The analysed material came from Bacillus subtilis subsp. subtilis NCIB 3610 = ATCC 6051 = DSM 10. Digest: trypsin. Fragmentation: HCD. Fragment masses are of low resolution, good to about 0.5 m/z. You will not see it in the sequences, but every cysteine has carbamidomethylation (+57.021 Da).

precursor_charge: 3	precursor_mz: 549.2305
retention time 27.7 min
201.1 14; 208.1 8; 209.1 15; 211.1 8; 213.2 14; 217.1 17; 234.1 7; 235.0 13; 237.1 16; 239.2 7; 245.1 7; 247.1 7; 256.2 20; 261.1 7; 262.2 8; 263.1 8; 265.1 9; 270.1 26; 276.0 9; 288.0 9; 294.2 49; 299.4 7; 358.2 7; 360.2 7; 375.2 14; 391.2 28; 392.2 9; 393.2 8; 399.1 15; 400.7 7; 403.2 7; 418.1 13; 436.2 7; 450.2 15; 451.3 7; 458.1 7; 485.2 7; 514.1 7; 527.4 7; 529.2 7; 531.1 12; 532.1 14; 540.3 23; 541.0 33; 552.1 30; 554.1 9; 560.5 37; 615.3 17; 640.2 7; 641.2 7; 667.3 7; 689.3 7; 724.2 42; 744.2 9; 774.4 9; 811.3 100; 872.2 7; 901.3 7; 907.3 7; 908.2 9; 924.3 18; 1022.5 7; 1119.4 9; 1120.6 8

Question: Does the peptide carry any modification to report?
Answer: None.

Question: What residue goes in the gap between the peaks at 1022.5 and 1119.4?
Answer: With a residue mass of 97.1, proline (P) matches the gap of 96.9.

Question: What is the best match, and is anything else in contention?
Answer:
  YTDFPDYETDHSR | confident

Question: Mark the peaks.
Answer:
m/z 237.1: a2
m/z 245.1: y2-NH3
m/z 247.1: b2-H2O
m/z 262.2: y2
m/z 265.1: b2
m/z 399.1: y3
m/z 514.1: y4
m/z 527.4: b4
m/z 560.5: y9++
m/z 615.3: y5
m/z 744.2: y6
m/z 907.3: y7
m/z 1022.5: y8
m/z 1119.4: y9
m/z 1120.6: y9 M+1